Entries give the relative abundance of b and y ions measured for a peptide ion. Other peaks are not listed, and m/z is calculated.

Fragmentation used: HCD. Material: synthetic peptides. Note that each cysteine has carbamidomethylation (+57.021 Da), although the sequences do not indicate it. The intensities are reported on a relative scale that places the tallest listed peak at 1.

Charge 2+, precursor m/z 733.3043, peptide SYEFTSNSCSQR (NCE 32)
175.119 [0.13] "y1+"
251.103 [0.73] "b2+"
303.178 [0.06] "y2+"
380.145 [0.42] "b3+"
390.210 [0.11] "y3+"
527.214 [0.04] "b4+"
550.240 [0.15] "y4+"
628.261 [0.02] "b5+"
637.272 [0.29] "y5+"
751.315 [0.33] "y6+"
838.347 [0.82] "y7+"
939.395 [1.00] "y8+"
1086.463 [0.76] "y9+"
1215.506 [0.38] "y10+"

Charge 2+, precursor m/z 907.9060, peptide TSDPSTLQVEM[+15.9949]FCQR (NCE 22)
175.119 [0.04] "y1+"
303.178 [0.03] "y2+"
304.114 [0.03] "b3+"
401.167 [0.02] "b4+"
463.208 [0.09] "y3+"
488.199 [0.04] "b5+"
589.246 [0.06] "b6+"
610.277 [0.09] "y4+"
702.330 [0.21] "b7+"
756.353 [1.00] "y12++"
757.312 [0.11] "y5+"
813.866 [0.31] "y13++"
830.389 [0.12] "b8+"
857.382 [0.02] "y14++"
886.355 [0.30] "y6+"
929.457 [0.17] "b9+"
985.423 [0.23] "y7+"
1058.500 [0.04] "b10+"
1113.482 [0.39] "y8+"
1205.535 [0.04] "b11+"
1226.566 [0.16] "y9+"
1327.613 [0.08] "y10+"
1352.604 [0.03] "b12+"
1414.645 [0.04] "y11+"
1511.698 [0.05] "y12+"
1512.635 [0.02] "b13+"
1640.693 [0.02] "b14+"

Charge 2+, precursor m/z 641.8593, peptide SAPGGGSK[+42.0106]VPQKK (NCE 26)
500.319 [0.07] "y4+"
562.825 [1.00] "y11++"
598.343 [0.02] "y12++"
783.400 [0.03] "b9+"
913.547 [0.01] "y8+"
1027.589 [0.02] "y10+"
1124.642 [0.02] "y11+"

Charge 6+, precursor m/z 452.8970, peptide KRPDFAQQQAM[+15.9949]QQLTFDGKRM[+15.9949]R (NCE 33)
175.119 [0.52] "y1+"
221.795 [0.04] "y5+++"
249.145 [0.06] "b4++"
285.203 [0.10] "b2+"
322.679 [0.17] "b5++"
324.507 [0.06] "b8+++"
332.190 [0.61] "y5++"
358.198 [0.63] "b6++"
389.703 [0.23] "y6++"
390.872 [0.04] "b10+++"
422.227 [0.55] "b7++"
423.224 [0.11] "y10+++"
463.237 [0.52] "y7++"
486.257 [0.31] "b8++"
497.283 [0.27] "b4+"
513.761 [1.00] "y8++"
550.286 [0.21] "b9++"
570.303 [0.32] "y9++"
585.804 [0.21] "b10++"
634.332 [0.17] "y10++"
644.352 [0.19] "b5+"
659.322 [0.17] "b11++"
698.362 [0.23] "y11++"
715.389 [0.23] "b6+"
723.351 [0.05] "b12++"
843.447 [0.09] "b7+"
971.506 [0.03] "b8+"

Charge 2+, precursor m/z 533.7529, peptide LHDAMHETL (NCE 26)
132.102 [0.14] "y1+"
233.150 [0.25] "y2+"
251.150 [0.70] "b2+"
351.168 [0.05] "y6++"
353.160 [0.19] "b6++"
366.177 [0.09] "b3+"
417.682 [0.73] "b7++"
437.214 [0.06] "b4+"
468.206 [1.00] "b8++"
477.211 [0.85] "y8++"
499.251 [0.08] "y4+"
568.255 [0.09] "b5+"
630.292 [0.05] "y5+"
701.329 [0.07] "y6+"
705.314 [0.19] "b6+"
816.356 [0.69] "y7+"
834.356 [0.21] "b7+"
953.415 [0.06] "y8+"

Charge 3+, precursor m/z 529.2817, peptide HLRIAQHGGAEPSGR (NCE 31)
251.150 [0.08] "b2+"
360.219 [0.23] "b6++"
416.225 [0.54] "y4+"
428.749 [0.46] "b7++"
434.207 [0.46] "y9++"
457.259 [0.38] "b8++"
485.770 [0.23] "b9++"
521.289 [0.23] "b10++"
545.268 [0.15] "y5+"
585.810 [0.46] "b11++"
616.305 [0.15] "y6+"
668.347 [0.15] "y13++"
673.326 [0.46] "y7+"
719.431 [0.62] "b6+"
724.889 [0.23] "y14++"
730.348 [1.00] "y8+"